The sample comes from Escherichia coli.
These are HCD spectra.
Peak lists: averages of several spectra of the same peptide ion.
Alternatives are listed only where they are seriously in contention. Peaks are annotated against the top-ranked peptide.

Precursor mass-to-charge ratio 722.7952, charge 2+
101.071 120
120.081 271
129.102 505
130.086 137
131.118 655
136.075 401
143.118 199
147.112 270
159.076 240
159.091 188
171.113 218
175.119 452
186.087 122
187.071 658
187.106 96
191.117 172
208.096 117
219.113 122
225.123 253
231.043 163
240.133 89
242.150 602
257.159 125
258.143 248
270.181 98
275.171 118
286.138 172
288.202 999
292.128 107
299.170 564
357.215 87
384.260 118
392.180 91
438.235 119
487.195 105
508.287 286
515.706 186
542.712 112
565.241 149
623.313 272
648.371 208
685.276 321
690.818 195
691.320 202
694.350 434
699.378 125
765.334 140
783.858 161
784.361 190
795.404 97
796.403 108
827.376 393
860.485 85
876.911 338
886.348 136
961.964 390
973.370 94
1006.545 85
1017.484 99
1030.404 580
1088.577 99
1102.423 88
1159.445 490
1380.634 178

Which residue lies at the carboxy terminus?
Arginine, symbol R.

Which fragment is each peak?
m/z 175.119: y1 +R
m/z 508.287: y4 +SFV
m/z 623.313: y5 +D
m/z 694.350: y6 +A
m/z 1102.423: y7 +C(+305.07)
m/z 1159.445: y8 +G
m/z 187.071: b2 +DA
m/z 286.138: b3 +V
m/z 257.159: y2-NH3
m/z 542.712: y7-H2O²⁺
m/z 159.076: a2
m/z 258.143: a3
m/z 120.081: imm. F

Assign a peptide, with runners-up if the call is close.
DAVGC(+305.07)ADSFVR
P(correct): 99%

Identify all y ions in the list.
y1, y4, y5, y6, y7 and y8.

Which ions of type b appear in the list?
b2 and b3.